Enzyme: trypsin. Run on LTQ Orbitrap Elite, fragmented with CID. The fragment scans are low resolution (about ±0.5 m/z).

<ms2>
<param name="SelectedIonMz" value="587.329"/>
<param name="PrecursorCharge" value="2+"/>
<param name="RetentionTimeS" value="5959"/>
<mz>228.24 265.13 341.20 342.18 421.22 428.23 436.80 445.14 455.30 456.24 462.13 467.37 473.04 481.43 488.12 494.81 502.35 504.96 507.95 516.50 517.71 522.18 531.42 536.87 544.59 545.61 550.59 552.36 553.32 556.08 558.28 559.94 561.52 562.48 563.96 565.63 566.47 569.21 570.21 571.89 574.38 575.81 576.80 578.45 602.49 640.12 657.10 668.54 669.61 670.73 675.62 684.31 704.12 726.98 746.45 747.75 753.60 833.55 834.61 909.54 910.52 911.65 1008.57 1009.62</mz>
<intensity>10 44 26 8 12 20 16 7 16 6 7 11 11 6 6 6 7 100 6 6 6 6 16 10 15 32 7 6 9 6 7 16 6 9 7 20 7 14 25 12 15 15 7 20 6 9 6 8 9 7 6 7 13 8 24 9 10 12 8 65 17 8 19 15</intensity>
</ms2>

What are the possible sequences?
NLISPDLGVVF
Match confidence: 99%
Close rivals: none found

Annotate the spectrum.
265.13 is y2 +VF | 421.22 is y4 +GV | 746.45 is y7 +PDL | 833.55 is y8 +S | 228.24 is b2 +NL | 341.20 is b3 +I | 428.23 is b4 +S | 909.54 is b9 | 1008.57 is b10 +V | 578.45 is parent-H2O^2 | 834.61 is y8 iso1 | 910.52 is b9 iso1 | 1009.62 is b10 iso1